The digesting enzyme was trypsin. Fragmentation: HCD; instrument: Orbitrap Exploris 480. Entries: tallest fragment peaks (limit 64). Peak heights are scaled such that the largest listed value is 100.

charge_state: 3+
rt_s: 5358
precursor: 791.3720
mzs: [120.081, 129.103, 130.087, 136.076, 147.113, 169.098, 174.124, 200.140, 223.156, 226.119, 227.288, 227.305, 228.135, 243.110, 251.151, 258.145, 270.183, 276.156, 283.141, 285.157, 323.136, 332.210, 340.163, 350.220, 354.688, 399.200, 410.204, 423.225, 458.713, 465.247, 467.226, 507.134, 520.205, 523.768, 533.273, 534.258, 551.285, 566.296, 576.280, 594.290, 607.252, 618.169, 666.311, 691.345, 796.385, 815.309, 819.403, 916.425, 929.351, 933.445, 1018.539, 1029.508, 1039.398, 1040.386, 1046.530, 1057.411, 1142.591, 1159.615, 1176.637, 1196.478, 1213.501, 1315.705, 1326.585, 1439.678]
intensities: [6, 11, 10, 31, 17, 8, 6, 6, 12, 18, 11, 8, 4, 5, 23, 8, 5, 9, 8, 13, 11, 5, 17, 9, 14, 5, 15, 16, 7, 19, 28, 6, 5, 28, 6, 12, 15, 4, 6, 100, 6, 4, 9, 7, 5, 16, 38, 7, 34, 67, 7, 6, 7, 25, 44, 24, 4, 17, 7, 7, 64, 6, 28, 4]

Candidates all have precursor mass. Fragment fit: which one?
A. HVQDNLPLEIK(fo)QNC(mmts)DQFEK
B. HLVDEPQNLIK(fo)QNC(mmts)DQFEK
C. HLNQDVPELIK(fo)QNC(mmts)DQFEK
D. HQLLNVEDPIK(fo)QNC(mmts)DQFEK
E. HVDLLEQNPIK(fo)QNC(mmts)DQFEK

B, peptide HLVDEPQNLIK(fo)QNC(mmts)DQFEK. Match counts for b and y ions: 15 for A, 25 for B, 19 for C, 15 for D and 16 for E.

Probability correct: 0.90
Matched peaks: 120.08 -> imm F, 129.10 -> y1-H2O, 130.09 -> y1-NH3, 147.11 -> y1, 200.14 -> int. NL-CO, 223.16 -> a2, 226.12 -> int. PQ, 228.14 -> int. NL, 243.11 -> int. QN, 251.15 -> b2, 258.15 -> y2-H2O, 270.18 -> int. IK(fo), 276.16 -> y2, 285.16 -> int. K(fo)Q, 332.21 -> b3-H2O, 340.16 -> int. PQN, 350.22 -> b3, 399.20 -> int. K(fo)QN, 410.20 -> b7^2, 423.23 -> y3, 458.71 -> b8-NH3^2, 465.25 -> b4, 467.23 -> b8^2, 507.13 -> int. QNC(mmts)D, 520.21 -> y8-H2O^2, 523.77 -> b9^2, 533.27 -> y4-H2O, 534.26 -> y4-NH3, 551.29 -> y4, 566.30 -> a5, 576.28 -> b5-H2O, 594.29 -> b5, 607.25 -> y9^2, 666.31 -> y5, 691.35 -> b6, 815.31 -> y6, 819.40 -> b7, 916.43 -> b8-NH3, 929.35 -> y7, 933.45 -> b8, 1018.54 -> a9, 1029.51 -> b9-NH3, 1039.40 -> y8-H2O, 1040.39 -> y8-NH3, 1046.53 -> b9, 1057.41 -> y8, 1142.59 -> b10-NH3, 1159.62 -> b10, 1196.48 -> y9-NH3, 1213.50 -> y9, 1315.71 -> b11, 1326.59 -> y10, 1439.68 -> y11